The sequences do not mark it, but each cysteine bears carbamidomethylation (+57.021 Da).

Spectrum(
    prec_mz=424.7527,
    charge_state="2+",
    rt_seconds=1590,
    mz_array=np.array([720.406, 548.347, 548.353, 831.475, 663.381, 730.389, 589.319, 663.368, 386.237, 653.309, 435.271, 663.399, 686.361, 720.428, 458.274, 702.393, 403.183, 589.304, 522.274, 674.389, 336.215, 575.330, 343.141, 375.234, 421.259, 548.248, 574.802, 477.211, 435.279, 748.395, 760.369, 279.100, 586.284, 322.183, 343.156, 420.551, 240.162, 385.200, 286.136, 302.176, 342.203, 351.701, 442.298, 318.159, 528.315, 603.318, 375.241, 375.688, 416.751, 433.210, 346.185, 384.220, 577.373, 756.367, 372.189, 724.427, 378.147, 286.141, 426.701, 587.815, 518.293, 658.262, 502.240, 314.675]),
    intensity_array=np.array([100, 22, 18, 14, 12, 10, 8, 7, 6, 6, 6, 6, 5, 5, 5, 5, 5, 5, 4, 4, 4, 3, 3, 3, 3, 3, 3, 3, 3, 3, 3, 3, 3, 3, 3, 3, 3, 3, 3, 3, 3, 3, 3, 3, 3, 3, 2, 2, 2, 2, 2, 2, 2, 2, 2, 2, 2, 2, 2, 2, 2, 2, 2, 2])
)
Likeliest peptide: KGDILFR (99%)
Modifications: none
Formula: C39H65N11O10
Theoretical neutral mass: 847.4916 Da
Share of listed intensity explained: 42%
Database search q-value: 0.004
Source protein: Cof-type HAD-IIB family hydrolase (D1632_11340, A0A3M7LBN0)
Position in protein: 80-86
Observed mass: 847.491 Da
Residues whose order the peaks leave open: none
Assigned peaks:
  286.141 internal-GDI
  322.183 y2
  342.203 internal-DIL
  351.701 y6-18(2+)
  435.271 y3
  548.353 y4
  663.381 y5
  674.389 b6
  702.393 y6-18
  720.406 y6

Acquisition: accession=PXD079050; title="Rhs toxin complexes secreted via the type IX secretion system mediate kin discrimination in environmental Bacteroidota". Sample organism: Chryseobacterium nematophagum. Recorded for this sample: material: culture supernatant (secreted proteins); time: overnight culture; extract: TCA precipitation. Protein digestion was performed with trypsin. Data acquired on timsTOF HT.